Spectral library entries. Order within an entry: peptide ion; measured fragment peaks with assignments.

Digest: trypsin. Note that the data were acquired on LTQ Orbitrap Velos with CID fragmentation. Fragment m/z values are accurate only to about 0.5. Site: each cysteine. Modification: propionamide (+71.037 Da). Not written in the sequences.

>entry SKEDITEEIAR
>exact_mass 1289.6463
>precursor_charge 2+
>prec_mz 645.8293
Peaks
637.17: 999 "parent-H2O++"
1075.59: 799 "y9+"
718.41: 686 "y6+"
552.97: 429
1076.60: 395 "y9+ M+1"
946.56: 390 "y8+"
789.70: 327
628.29: 298
831.51: 295 "y7+"
573.36: 218 "b5+"
617.33: 208 "y5+"
552.22: 174
947.55: 173 "y8+ M+1"
719.43: 169 "y6+ M+1"
627.16: 158
592.52: 151
602.51: 150 "y10++"
616.13: 148
460.21: 122 "b4+"
488.35: 121 "y4+"
832.47: 103 "y7+ M+1"
216.07: 94 "b2+"
1067.67: 91
623.61: 82
1057.65: 81 "y9-H2O+"
345.23: 79 "b3+"
637.92: 71
618.48: 69 "y5+ M+1"
721.99: 68
674.31: 67 "b6+"
545.07: 67
593.93: 66
574.39: 65 "b5+ M+1"
566.11: 63
1045.64: 62 "b9+"
1154.68: 61
544.10: 61
585.36: 60
1082.44: 60
611.26: 56
442.27: 54 "b4-H2O+"
359.24: 52 "y3+"
622.42: 52
531.30: 51
630.51: 50
803.48: 50 "b7+"
1104.74: 50
556.44: 47
629.45: 46
584.53: 46
932.56: 46 "b8+"
1116.69: 44 "b10+"
996.55: 44
555.42: 44 "b5-H2O+"
610.19: 44
1117.68: 43
367.21: 43
606.41: 42
783.40: 42
327.18: 41 "b3-H2O+"
612.67: 41
1046.63: 40 "b9+ M+1"
581.43: 40
792.74: 40
Confidence: 99%

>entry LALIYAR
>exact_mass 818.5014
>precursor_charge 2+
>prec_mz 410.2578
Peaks
635.39: 999 "y5+"
522.35: 447 "y4+"
318.18: 294 "y5++"
185.05: 263 "b2+"
298.18: 262 "b3+"
383.31: 155 "a4+"
175.04: 145 "y1+"
392.21: 109 "y3-NH3+"
157.06: 99 "y1-H2O+ or a2+"
374.20: 91
253.19: 78
706.42: 73 "y6+"
400.60: 68
401.31: 67 "parent-H2O++"
636.07: 62
393.28: 45
246.11: 42 "y2+"
227.14: 32
514.43: 31
375.17: 31
391.25: 30 "y3-H2O+"
234.99: 26
199.15: 25
541.42: 24
574.40: 23 "b5+"
373.18: 22
645.54: 21
531.36: 21
644.47: 19
297.45: 19
508.03: 18
279.11: 18
270.09: 18
322.51: 18
382.21: 17
207.07: 16
353.43: 16
530.37: 16
593.40: 15
367.13: 15
417.28: 14
158.08: 14
176.17: 14
398.52: 14
452.01: 13
288.24: 13
371.70: 13
366.13: 12
643.50: 12
388.24: 11
229.26: 11
506.53: 11
321.10: 10
Confidence: 99%

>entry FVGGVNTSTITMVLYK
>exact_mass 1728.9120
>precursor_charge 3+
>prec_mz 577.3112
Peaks
565.54: 999
754.41: 284 "y6+"
724.58: 202
742.61: 180 "y14++"
654.52: 158 "b13++"
733.65: 145
479.87: 144 "b10-H2O++"
711.17: 128 "b14++"
559.36: 106
539.41: 105 "b11++"
423.28: 104 "y3+"
653.37: 103 "y5+"
755.41: 92 "y6+ M+1"
845.44: 90 "b9-H2O+"
247.12: 78 "b2+"
522.33: 68 "y4+"
867.52: 68 "y7+"
757.48: 67
968.58: 61 "y8+"
863.40: 59 "b9+"
434.50: 53
560.23: 53
219.18: 49 "a2+"
530.56: 47
310.16: 45 "y2+"
595.97: 44
488.47: 42
725.47: 41
484.91: 37 "y8++"
846.42: 37
828.49: 33
715.31: 32
414.46: 31
792.65: 30
793.46: 29
655.45: 29
564.47: 28
743.43: 27
744.50: 26
864.29: 26 "b9+ M+1"
976.60: 25 "b10+"
377.71: 23 "y6++"
969.65: 22 "y8+ M+1"
904.51: 22
734.52: 22
460.36: 22 "b5+"
557.15: 22
470.48: 21
868.51: 20 "y7+ M+1"
568.49: 20
675.38: 20 "b7+"
700.49: 18
528.58: 18
521.43: 18
372.65: 18
762.39: 17 "b8+"
476.02: 17
874.65: 16
452.87: 16
424.25: 16 "y3+ M+1"
657.33: 16
711.99: 16
381.75: 16
716.08: 15
Confidence: 99%

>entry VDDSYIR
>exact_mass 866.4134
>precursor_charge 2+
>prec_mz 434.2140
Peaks
653.36: 999 "y5+"
425.30: 504 "parent-H2O++"
768.34: 294 "y6+"
215.06: 256 "b2+"
557.94: 196
538.36: 175 "y4+"
416.27: 167
424.54: 161
451.24: 150 "y3+"
417.20: 106 "b4+"
330.10: 100 "b3+"
187.14: 96 "a2+"
288.18: 83 "y2+"
654.42: 82 "y5+ M+1"
169.05: 81
319.14: 70
415.28: 60
175.16: 53 "y1+"
635.33: 47 "y5-H2O+"
399.13: 46 "b4-H2O+"
565.60: 42
570.38: 41
507.52: 34
769.39: 32 "y6+ M+1"
345.03: 31
389.42: 31
367.30: 31
693.35: 30 "b6+"
750.37: 30 "y6-H2O+"
398.20: 29
675.30: 29 "b6-H2O+"
467.89: 29
501.41: 29
580.25: 28 "b5+"
562.31: 27
506.23: 26
372.20: 26
426.23: 25
422.49: 25
581.86: 24
344.07: 24
381.18: 23
383.38: 23
406.99: 22
406.11: 22
262.10: 20
601.57: 20
637.32: 20
427.46: 19
321.99: 19
405.11: 19
418.51: 19
539.49: 19 "y4+ M+1"
397.44: 18
346.06: 18
421.52: 18
652.61: 17
377.24: 17
484.38: 17
412.89: 17
559.13: 16
590.50: 16
682.31: 16
606.33: 16
Confidence: 99%

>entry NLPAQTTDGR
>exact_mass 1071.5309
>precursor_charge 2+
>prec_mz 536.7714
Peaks
423.28: 999 "y8++"
845.46: 691 "y8+"
519.09: 254
281.01: 190
503.10: 182
527.62: 167 "parent-H2O++"
200.09: 111 "a2+"
674.37: 107
846.45: 104 "y8+ M+1"
520.04: 92
228.07: 81 "b2+"
504.10: 79
858.52: 65
414.39: 47 "y8-H2O++"
787.46: 47
528.28: 45
282.02: 40
675.35: 37
559.29: 34
285.15: 31
549.26: 26 "y5+"
859.57: 25
214.07: 23 "y2-H2O+"
677.40: 22 "y6+"
183.11: 21
479.61: 20
841.46: 20
513.35: 18
398.21: 18
487.03: 18
353.21: 17
431.32: 16
429.83: 15
827.50: 15
788.43: 14
748.51: 14
484.72: 14
514.29: 13
448.28: 13
524.26: 13
232.13: 13
303.20: 12
415.17: 11
424.25: 11
299.20: 10
Confidence: 99%

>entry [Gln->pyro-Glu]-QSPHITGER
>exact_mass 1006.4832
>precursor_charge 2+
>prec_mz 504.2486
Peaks
462.24: 999 "y4+"
405.31: 660 "y7++"
495.42: 613 "parent-H2O++"
575.33: 495 "y5+"
433.18: 454 "b4+"
518.27: 331
546.32: 317 "b5+"
361.25: 223 "y3+"
463.19: 213 "y4+ M+1"
647.33: 159 "b6+"
576.30: 109 "y5+ M+1"
833.39: 98 "b8+"
434.28: 92 "b4+ M+1"
356.69: 92 "y6++"
486.44: 90
519.29: 89
712.41: 79 "y6+"
547.28: 76 "b5+ M+1"
629.33: 66 "b6-H2O+"
175.17: 48 "y1+"
415.20: 48 "b4-H2O+"
615.34: 47
648.34: 45 "b6+ M+1"
235.12: 44
362.22: 44 "y3+ M+1"
396.30: 44
406.24: 34
357.29: 33
471.33: 33
713.46: 31 "y6+ M+1"
834.41: 29 "b8+ M+1"
448.89: 27 "y8++"
487.31: 26
489.40: 24
558.46: 23
603.30: 23
416.12: 21
637.68: 20
444.12: 20
482.44: 19
704.41: 19
419.17: 18
439.68: 18
288.13: 18
630.36: 17
638.43: 17
481.60: 17
395.32: 16
207.16: 15
460.33: 15
465.37: 15
304.26: 14
326.18: 14
282.09: 14
742.46: 13
496.28: 12
851.46: 12
706.76: 12
477.38: 11
158.03: 11
389.32: 11
387.12: 11
795.56: 11
431.52: 11
Confidence: 99%